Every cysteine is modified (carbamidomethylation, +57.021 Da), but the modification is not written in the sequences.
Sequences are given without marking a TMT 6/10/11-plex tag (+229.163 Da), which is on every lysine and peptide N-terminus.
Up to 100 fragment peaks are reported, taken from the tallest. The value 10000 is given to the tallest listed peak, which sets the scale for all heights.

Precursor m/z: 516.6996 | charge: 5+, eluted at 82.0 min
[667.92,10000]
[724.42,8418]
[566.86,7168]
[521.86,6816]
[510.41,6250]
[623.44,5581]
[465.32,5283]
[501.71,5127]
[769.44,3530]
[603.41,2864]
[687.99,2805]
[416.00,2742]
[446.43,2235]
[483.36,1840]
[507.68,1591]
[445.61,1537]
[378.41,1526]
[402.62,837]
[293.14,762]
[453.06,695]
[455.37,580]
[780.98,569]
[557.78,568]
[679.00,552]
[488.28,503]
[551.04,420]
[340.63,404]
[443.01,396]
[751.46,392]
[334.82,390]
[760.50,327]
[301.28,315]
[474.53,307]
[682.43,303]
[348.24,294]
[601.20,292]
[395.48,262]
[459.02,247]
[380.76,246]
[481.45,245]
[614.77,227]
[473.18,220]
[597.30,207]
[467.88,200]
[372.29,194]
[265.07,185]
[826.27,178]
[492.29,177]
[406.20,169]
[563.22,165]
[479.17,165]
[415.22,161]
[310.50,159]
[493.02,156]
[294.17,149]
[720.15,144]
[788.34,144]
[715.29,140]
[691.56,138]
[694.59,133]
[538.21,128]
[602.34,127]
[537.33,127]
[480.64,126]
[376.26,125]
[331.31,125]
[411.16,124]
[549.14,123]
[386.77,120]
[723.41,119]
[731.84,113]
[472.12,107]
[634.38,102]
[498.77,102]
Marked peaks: 667.92 -> b7++, 724.42 -> b8++, 566.86 -> y9++, 521.86 -> b5++, 510.41 -> y8++, 623.44 -> y10++, 465.32 -> b4++, 769.44 -> y12++, 603.41 -> b6++, 687.99 -> y11++, 416.00 -> b3++ or y10+++, 446.43 -> y7++, 378.41 -> y9+++, 780.98 -> b9++
Match: KQDVIYELIQTELHHVR
Confidence in the match: 0.99
Other contenders: none in contention
Mods: only the fixed ones | Formula: C111[13C]8H193N29[15N]2O32 | Matched intensity: 73% | Cleavages seen: 7 of 16 | From protein: Rho guanine nucleotide exchange factor 2 (Arhgef2, Q60875) | Protein's organism: Mus musculus | Measured neutral mass: 2578.462 Da

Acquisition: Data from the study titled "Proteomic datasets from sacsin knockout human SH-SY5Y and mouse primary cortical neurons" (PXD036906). Source organism: Mus musculus. Cleaved with trypsin. The fragments were produced by CID. Fragment m/z values are accurate only to about 0.5.